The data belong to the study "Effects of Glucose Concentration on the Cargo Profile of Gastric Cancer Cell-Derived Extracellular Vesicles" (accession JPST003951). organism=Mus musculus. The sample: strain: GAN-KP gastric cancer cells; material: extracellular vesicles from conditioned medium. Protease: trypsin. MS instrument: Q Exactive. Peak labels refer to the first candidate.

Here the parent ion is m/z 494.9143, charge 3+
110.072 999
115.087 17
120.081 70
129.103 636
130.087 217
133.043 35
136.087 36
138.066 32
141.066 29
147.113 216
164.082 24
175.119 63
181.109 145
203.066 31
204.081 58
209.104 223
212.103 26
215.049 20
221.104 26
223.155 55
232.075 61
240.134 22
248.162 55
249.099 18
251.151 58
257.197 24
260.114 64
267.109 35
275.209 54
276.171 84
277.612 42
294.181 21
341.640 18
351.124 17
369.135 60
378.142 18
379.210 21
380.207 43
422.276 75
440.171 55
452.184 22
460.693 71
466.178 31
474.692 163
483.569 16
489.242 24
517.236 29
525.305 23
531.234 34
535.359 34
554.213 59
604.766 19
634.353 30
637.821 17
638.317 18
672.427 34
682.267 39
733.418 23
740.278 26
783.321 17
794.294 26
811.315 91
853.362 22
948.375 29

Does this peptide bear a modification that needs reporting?
Yes, the peptide is modified: carbamidomethylation on C3.

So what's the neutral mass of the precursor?
1481.721 Da, from (m/z − 1.00728) × 3.

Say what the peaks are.
H immonium at 110.072 | F immonium at 120.081 | y1-H2O at 129.103 | y1-NH3 at 130.087 | C(cam) immonium at 133.043 | y1 at 147.113 | a2 at 181.109 | internal AC[Carbamidomethyl]-CO at 204.081 | b2 at 209.104 | internal HI-CO at 223.155 | internal AC[Carbamidomethyl] at 232.075 | internal EH-H2O at 249.099 | internal HI at 251.151 | y2-H2O at 257.197 | internal EH at 267.109 | y2 at 275.209 | internal FK at 276.171 | b5 2+ at 277.612 | b6 2+ at 341.640 | b3-H2O at 351.124 | b3 at 369.135 | y3 at 422.276 | b4 at 440.171 | b8-NH3 2+ at 466.178 | b8 2+ at 474.692 | parent-NH3 3+ at 489.242 | b9 2+ at 531.234 | y4 at 535.359 | b5 at 554.213 | b10 2+ at 604.766 | y10 2+ at 637.821 | y10 2+ isotope at 638.317 | y5 at 672.427 | b6 at 682.267 | a7 at 783.321 | b7-NH3 at 794.294 | b7 at 811.315 | b8 at 948.375

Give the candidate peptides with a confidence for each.
1. HAC[Carbamidomethyl]ANQEHIFKK, secure

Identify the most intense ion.
The signal at m/z 110.072 is annotated H immonium: the immonium ion of histidine.